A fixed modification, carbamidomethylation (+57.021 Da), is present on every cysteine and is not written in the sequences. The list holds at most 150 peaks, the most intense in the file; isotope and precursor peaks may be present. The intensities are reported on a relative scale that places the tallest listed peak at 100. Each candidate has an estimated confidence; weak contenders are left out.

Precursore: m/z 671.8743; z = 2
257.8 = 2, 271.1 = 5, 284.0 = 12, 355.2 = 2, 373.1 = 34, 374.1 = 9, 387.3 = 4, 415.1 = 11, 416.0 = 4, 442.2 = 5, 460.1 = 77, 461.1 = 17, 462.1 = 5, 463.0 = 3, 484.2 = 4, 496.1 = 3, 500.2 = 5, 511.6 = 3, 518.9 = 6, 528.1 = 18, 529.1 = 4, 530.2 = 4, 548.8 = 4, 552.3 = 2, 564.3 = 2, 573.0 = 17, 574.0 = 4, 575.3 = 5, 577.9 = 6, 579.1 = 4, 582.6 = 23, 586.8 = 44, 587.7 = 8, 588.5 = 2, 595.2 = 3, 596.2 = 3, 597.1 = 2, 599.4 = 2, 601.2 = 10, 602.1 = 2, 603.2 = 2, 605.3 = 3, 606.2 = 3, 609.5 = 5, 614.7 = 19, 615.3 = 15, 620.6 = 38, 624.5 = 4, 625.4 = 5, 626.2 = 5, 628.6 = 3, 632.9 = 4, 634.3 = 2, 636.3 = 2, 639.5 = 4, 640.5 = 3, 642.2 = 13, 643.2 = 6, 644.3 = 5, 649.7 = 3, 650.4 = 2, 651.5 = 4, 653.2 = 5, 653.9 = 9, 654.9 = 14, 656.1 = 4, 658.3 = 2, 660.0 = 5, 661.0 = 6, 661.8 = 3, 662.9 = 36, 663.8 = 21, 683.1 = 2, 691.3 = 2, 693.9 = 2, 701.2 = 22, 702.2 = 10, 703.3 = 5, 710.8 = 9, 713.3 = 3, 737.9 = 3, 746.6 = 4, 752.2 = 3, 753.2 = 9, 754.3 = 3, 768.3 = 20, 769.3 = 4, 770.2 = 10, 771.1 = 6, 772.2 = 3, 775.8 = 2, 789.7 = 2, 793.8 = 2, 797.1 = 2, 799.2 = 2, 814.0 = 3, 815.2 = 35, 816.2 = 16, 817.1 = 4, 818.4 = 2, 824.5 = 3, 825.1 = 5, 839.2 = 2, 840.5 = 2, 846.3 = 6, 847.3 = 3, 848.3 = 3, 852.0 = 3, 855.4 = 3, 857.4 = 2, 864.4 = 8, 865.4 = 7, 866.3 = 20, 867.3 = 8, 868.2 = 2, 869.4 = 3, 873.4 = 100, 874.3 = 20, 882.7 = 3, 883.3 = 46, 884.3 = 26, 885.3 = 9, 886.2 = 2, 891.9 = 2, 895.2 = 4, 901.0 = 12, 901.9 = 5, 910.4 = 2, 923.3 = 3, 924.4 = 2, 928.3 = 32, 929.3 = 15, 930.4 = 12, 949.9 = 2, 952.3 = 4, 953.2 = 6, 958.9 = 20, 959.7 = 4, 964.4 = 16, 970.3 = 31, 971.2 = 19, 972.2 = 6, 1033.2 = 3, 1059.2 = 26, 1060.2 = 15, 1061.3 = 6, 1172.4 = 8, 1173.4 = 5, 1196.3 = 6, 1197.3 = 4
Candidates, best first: {"GILMINGALSPEK": "very high"}
Molecular formula: C59H103N15O18S
Calculated monoisotopic mass: 1341.7326 Da
Precursor error: +1.1 ppm
Intensity explained: 49%
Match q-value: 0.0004
Source protein: NADH:flavin oxidoreductase/NADH oxidase N-terminal domain-containing protein (KP509_34G043100, A0A8T2QKV0)
Location: 301-313
Taxon: Ceratopteris richardii
Observed mass: 1341.734 Da
Interpreted peaks: 284.0 (b3+); 373.1 (y3+); 374.1 (y3+ isotope); 415.1 (b4+); 460.1 (y4+); 461.1 (y4+ isotope); 528.1 (b5+); 529.1 (b5+ isotope); 573.0 (y5+); 574.0 (y5+ isotope); 586.8 (y11++); 642.2 (b6+); 662.9 (p-H2O++); 701.2 (y7+); 702.2 (y7+ isotope); 752.2 (b8-H2O+); 753.2 (b8-NH3+); 754.3 (b8-NH3+ isotope); 770.2 (b8+); 771.1 (b8+ isotope); 815.2 (y8+); 816.2 (y8+ isotope); 866.3 (b9-NH3+); 867.3 (b9-NH3+ isotope); 883.3 (b9+); 884.3 (b9+ isotope); 928.3 (y9+); 929.3 (y9+ isotope); 952.3 (b10-H2O+); 970.3 (b10+); 971.2 (b10+ isotope); 1059.2 (y10+); 1060.2 (y10+ isotope); 1172.4 (y11+); 1173.4 (y11+ isotope); 1196.3 (b12+); 1197.3 (b12+ isotope)

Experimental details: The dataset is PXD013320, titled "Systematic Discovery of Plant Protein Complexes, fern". Species: Ceratopteris richardii. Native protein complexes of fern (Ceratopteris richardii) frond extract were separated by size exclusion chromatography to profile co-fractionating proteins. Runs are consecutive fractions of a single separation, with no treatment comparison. Sample details: run type: fraction series; material: frond extract; extract: native extract, size exclusion chromatography. Digestion enzyme: trypsin. Instrument of acquisition: Orbitrap Fusion. The fragment scans are low resolution (about ±0.5 m/z).